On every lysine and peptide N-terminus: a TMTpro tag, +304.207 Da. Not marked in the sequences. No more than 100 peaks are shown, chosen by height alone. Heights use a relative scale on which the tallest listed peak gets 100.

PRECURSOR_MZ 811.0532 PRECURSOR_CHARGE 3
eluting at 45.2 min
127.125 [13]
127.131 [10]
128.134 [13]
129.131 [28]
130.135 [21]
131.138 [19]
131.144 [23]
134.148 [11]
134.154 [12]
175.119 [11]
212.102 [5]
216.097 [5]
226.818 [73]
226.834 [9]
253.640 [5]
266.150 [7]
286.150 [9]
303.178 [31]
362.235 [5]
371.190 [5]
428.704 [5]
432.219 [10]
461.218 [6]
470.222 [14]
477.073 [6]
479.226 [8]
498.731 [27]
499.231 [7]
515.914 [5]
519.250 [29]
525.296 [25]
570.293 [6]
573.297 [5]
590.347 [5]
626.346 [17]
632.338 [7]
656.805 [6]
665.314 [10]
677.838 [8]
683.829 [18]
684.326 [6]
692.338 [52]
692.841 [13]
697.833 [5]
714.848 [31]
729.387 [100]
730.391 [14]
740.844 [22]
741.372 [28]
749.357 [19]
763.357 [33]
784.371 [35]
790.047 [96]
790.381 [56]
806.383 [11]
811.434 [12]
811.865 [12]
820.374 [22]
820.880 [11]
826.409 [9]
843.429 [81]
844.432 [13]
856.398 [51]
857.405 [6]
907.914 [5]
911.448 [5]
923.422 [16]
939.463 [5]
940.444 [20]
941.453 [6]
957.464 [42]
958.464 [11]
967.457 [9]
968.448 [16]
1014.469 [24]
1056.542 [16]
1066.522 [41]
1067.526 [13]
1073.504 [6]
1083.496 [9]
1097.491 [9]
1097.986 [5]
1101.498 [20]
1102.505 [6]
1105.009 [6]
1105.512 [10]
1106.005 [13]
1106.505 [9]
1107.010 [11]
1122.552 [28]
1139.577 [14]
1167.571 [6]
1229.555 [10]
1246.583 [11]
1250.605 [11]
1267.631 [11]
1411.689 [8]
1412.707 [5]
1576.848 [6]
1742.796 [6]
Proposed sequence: GYTDDTGTQMVNNPLSEQR picked at isotope +1, fairly confident, 90%
Molecular formula: C94[13C]7H161N27[15N]2O38S | Explained intensity: 39% | Bond coverage: 14 of 18
Annotation:
127.125 reporter
127.131 reporter
128.134 reporter
129.131 reporter
130.135 reporter
131.138 reporter
131.144 reporter
134.148 reporter
134.154 reporter
175.119 y1
286.150 y2-17
303.178 y2
362.235 b1
432.219 y3
519.250 y4
525.296 b2
626.346 b3
632.338 y5
729.387 y6
730.391 y6+i
741.372 b4
826.409 y7-17
843.429 y7
844.432 y7+i
856.398 b5
857.405 b5+i
939.463 y8-18
940.444 y8-17
941.453 y8-17+i
1014.469 b7
1056.542 y9

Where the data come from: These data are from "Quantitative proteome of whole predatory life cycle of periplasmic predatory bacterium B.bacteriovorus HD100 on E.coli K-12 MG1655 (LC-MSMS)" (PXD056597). Sampled organism(s): Bdellovibrio bacteriovorus HD100. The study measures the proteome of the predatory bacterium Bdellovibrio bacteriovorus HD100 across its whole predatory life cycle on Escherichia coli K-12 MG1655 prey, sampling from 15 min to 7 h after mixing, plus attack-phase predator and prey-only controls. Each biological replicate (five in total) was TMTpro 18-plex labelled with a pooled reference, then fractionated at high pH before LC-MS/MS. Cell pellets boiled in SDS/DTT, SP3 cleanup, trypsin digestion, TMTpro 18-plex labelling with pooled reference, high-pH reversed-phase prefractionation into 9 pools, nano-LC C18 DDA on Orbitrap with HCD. Conditions of this sample: strain: HD100 and K-12 MG1655; material: cell pellet; genotype: wild type; medium: Ca/HEPES buffer. The proteins underwent trypsin digestion. Source instrument: Orbitrap Fusion Lumos.